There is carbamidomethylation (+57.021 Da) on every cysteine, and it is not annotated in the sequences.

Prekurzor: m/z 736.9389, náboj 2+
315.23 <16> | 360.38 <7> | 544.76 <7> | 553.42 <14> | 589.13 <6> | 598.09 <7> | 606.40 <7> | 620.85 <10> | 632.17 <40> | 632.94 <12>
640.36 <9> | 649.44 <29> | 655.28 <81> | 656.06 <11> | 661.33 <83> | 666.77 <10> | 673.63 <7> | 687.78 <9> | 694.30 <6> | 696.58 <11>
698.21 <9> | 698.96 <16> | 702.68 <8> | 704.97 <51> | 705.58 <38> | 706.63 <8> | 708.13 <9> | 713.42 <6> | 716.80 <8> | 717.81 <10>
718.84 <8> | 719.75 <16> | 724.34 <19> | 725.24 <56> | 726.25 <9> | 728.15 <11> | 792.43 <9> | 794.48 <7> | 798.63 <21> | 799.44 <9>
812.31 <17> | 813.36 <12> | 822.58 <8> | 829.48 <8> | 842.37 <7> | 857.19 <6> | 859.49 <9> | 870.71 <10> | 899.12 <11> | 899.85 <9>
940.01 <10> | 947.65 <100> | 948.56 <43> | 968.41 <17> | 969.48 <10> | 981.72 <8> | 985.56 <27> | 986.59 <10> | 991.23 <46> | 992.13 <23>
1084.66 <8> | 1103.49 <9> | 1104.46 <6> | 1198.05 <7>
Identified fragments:
y10: 985.56
y11: 1084.66
precursor-H2O++: 728.15
y10 M+1: 986.59
Best candidate: KM[Oxidation]LVGVNVLADAVK
Conf.: more likely than not
Runners-up: TARRLMAQGVTLR [less likely]

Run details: Cells washed in phosphate buffer, sonicated, proteins precipitated with 2D Clean-Up kit, resuspended in urea buffer; label-free LC-MS/MS on Orbitrap Fusion. Proteins were digested with trypsin. Instrument and fragmentation method: Orbitrap Fusion, CID. Fragments were measured at unit resolution, so match them within 0.5 m/z.